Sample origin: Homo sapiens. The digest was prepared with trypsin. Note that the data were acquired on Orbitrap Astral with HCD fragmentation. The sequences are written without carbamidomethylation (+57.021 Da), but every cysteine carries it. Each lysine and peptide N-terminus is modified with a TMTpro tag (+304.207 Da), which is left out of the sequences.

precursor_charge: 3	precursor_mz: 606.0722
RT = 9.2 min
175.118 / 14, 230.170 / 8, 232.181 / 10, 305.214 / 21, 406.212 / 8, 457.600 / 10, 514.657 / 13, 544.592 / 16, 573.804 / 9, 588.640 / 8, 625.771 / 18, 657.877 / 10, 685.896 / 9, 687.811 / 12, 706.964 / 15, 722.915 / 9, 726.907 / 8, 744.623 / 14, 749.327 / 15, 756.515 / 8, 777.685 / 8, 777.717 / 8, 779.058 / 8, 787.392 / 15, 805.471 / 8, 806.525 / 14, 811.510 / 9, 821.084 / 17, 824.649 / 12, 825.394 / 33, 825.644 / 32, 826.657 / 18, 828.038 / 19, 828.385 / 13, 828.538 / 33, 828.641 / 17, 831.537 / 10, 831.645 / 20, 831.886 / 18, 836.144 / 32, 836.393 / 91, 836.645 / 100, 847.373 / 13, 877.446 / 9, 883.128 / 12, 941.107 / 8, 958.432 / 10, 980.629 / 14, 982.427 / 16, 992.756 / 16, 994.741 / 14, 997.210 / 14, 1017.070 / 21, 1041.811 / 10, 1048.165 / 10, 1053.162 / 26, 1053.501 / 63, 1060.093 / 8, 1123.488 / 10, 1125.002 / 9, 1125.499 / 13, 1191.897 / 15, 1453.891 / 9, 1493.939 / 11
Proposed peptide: VKPLLLQLQR
Confidence: highly likely
Alternative assignments: none
Molecular formula: C72[13C]14H152N18[15N]4O19 | Mass error: -0.4 ppm | Share of listed intensity explained: 6% | Bonds covered: 3 of 9 | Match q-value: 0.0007 | Source protein: Cullin-7 (CUL7, Q14999) | Residues: 652-661 | Species: Homo sapiens | Neutral mass: 1815.195 Da | Residues whose order the peaks leave open: P3-Q9
Assignments: y(1) = 175.118, whole tag = 305.214, y(9) 2+ = 706.964, y(8) = 980.629